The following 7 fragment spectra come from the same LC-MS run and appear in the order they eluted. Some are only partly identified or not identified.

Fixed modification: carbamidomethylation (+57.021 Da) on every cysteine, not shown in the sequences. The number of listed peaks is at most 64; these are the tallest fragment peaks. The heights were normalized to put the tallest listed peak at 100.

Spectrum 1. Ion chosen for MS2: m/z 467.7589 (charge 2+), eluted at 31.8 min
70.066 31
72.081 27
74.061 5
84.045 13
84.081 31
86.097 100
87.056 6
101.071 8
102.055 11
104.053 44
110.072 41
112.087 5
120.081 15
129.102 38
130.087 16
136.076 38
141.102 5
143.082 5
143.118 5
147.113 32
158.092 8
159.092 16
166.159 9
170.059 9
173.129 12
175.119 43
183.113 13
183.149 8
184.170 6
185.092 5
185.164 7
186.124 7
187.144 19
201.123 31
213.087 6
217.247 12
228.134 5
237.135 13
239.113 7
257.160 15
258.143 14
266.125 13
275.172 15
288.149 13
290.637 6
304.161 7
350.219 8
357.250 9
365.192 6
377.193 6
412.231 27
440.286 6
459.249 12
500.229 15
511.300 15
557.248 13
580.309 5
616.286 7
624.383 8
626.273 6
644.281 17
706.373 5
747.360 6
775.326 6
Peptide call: no reliable match
Several fragments fit a peptide of similar m/z: RMPDGSMLVHQK/3 at m/z 466.90, with 147.113 -> y1, 275.172 -> y2, 288.149 -> b2, 412.231 -> y3, 500.229 -> b4, 511.300 -> y4, 557.248 -> b5, 624.383 -> y5, 644.281 -> b6, 775.326 -> b7

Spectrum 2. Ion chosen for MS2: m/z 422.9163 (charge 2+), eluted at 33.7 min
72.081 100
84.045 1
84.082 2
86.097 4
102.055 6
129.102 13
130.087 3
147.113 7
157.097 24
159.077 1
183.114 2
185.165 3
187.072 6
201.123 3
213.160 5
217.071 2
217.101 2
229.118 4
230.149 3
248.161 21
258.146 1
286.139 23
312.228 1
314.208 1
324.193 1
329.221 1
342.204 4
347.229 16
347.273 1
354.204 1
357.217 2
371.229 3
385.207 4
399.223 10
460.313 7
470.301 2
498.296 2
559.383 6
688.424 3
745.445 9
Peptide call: not identified

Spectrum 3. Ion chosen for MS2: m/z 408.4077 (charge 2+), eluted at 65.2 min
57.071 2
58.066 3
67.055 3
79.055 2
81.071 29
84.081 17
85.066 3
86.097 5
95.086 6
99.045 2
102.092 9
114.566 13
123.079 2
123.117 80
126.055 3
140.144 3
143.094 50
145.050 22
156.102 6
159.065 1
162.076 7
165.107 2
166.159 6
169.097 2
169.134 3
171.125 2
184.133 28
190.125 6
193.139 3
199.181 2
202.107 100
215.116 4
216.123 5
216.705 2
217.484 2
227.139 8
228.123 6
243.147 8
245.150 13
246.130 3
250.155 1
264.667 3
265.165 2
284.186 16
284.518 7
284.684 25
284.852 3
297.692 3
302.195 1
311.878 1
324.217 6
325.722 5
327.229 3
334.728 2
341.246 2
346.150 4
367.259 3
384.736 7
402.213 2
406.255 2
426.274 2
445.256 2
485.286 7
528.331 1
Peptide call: no confident match

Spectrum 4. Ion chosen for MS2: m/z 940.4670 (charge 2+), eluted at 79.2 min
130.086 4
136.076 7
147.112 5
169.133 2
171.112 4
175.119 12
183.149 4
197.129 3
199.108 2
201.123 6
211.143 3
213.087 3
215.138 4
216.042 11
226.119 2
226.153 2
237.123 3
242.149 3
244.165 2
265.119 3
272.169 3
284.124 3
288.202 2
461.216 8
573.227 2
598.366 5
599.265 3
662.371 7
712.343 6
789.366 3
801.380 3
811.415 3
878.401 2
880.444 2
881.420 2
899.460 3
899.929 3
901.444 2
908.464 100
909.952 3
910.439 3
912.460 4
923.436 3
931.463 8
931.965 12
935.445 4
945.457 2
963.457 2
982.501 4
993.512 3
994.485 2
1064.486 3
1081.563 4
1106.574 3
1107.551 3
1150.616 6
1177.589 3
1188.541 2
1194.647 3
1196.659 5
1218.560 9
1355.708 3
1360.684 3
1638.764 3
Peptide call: unidentified

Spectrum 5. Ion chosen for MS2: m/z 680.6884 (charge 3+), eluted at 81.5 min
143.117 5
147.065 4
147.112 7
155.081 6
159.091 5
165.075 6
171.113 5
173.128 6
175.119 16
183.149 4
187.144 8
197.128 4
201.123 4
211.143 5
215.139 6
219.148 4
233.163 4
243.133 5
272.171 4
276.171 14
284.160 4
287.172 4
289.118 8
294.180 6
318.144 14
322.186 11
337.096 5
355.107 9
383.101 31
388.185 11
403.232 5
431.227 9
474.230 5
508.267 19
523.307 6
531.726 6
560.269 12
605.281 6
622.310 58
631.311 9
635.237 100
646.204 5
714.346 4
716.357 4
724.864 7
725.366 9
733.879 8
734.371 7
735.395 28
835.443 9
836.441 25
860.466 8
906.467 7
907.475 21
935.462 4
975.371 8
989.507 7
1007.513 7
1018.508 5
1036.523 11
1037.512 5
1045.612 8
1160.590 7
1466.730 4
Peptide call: unknown

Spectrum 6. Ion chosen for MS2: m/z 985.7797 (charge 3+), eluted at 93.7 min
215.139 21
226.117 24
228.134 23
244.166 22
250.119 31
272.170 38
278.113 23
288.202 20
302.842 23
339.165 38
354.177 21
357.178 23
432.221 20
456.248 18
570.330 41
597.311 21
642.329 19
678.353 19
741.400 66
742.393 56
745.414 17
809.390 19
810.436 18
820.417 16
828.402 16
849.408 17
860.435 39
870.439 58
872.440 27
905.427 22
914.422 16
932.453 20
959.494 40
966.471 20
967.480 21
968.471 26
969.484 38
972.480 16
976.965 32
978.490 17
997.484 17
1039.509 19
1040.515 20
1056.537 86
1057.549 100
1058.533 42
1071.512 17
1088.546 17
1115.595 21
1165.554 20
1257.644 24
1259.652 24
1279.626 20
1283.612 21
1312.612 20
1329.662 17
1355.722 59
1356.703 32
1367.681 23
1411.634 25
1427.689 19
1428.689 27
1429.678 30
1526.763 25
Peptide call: no peptide assigned
Several fragments fit a peptide of similar m/z: LDLWNLNNDTEVPTASISVEGNPALNR/3 at m/z 984.83, with 642.329 -> b5, 741.400 -> y7, 870.439 -> y8, 1056.537 -> y10, 1427.689 -> b12

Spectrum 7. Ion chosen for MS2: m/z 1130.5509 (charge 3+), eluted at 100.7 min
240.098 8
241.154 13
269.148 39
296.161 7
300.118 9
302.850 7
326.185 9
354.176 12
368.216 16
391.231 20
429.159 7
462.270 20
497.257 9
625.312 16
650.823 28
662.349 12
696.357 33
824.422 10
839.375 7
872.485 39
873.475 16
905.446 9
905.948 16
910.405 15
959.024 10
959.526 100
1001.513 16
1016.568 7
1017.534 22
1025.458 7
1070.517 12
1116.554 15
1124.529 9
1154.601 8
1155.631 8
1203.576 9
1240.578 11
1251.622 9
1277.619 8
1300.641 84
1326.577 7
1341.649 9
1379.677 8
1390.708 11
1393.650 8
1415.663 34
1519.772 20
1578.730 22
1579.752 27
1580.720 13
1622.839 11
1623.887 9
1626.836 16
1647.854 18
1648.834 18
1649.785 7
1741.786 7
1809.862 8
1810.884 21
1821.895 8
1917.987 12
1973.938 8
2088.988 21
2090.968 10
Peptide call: none found

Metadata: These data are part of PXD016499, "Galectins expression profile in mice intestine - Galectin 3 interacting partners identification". The sample is from Mus musculus. Conditions of this sample: strain: C57BL/6; material: jejunum enterocytes. Protein cleavage by trypsin. Fragmented using HCD.